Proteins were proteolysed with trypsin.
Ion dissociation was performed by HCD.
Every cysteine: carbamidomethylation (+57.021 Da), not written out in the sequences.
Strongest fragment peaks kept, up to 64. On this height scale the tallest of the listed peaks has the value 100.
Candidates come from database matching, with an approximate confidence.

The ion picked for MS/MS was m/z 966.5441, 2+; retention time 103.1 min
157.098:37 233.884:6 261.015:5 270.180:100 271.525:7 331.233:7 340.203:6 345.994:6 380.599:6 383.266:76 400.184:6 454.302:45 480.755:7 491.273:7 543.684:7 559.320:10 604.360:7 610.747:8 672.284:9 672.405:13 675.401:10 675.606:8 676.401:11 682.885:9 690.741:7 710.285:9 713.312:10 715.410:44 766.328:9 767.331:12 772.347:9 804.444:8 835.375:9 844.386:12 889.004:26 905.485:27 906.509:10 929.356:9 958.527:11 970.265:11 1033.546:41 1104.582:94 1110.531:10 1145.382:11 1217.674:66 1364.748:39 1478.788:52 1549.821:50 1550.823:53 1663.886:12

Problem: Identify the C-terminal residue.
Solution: Lysine [K].

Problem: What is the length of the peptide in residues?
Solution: Number of residues: 17.

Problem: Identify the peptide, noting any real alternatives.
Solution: [Carbamyl]-ILLANFLAQTEALMRGK, secure, 99%

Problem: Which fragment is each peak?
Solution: y4 (491.273) | y5 +L (604.360) | y6 +A (675.401) | y7 +E (804.444) | y8 +T (905.485) | y9 +Q (1033.546) | y10 +A (1104.582) | y11 +L (1217.674) | y12 +F (1364.748) | y12 2+ (682.885) | y13 +N (1478.788) | y14 +A (1549.821) | b1 +[Carbamyl]-I (157.098) | b2 +L (270.180) | b3 +L (383.266) | b4 +A (454.302) | b6 +NF (715.410) | y14 iso1 (1550.823)

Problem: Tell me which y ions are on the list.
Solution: y4, y5, y6, y7, y8, y9, y10, y11, y12, y13 and y14.